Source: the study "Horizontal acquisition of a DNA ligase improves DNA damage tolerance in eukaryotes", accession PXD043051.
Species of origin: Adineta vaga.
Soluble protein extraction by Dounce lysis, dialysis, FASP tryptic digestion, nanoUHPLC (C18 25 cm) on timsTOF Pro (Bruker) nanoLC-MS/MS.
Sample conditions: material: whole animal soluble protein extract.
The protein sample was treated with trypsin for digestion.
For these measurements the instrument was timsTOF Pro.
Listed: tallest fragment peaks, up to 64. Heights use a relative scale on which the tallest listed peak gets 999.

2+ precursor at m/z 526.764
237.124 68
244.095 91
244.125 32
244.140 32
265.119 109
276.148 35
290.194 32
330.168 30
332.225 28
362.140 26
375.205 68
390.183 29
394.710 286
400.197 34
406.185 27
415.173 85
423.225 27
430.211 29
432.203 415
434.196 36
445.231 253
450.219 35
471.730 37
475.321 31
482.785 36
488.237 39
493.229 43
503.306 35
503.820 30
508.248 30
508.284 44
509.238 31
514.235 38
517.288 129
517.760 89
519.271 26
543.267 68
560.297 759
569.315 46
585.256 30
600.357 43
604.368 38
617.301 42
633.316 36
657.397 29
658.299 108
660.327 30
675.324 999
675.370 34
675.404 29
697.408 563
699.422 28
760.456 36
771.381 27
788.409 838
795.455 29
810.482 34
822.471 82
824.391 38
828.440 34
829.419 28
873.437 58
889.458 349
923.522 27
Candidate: YTIDKPC[Carbamidomethyl]R, probability 99%
Mods: carbamidomethylation on C7
Formula: C45H73N13O14S
Calculated mass: 1051.5121 Da
Explained intensity: 66%
Bond coverage: 5 of 7
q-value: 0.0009
Ions assigned:
ion	m/z
y3	432.203
y4	560.297
y5	675.324
y6	788.409
y6++	394.710
y7	889.458
y7++	445.231
b2	265.119
b4	493.229
y3-NH3	415.173
y4-NH3	543.267
y5-NH3	658.299
y6-NH3	771.381
a2	237.124
parent-H2O++	517.760
int. TID	330.168